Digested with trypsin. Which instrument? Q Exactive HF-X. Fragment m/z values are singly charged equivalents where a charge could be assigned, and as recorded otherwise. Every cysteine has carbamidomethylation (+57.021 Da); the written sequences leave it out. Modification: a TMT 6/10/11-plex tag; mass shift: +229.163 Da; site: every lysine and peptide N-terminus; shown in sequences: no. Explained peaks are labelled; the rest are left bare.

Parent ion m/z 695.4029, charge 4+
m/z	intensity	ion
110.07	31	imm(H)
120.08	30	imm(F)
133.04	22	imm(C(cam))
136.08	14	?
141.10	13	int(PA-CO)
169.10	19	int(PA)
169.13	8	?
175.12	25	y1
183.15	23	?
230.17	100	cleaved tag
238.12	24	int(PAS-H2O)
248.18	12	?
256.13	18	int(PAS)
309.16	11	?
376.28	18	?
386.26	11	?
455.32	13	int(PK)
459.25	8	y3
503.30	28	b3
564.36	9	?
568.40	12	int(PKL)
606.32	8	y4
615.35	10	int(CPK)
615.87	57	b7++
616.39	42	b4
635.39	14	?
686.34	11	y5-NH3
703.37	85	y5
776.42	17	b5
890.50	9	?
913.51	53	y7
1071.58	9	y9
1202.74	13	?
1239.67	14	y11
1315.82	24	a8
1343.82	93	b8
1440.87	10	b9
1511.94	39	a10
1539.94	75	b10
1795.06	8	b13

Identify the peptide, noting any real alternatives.
SSVLCPKLPVPASAPIPFFHR - secure, 99%

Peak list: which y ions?
y1, y3, y4, y5, y7, y9 and y11.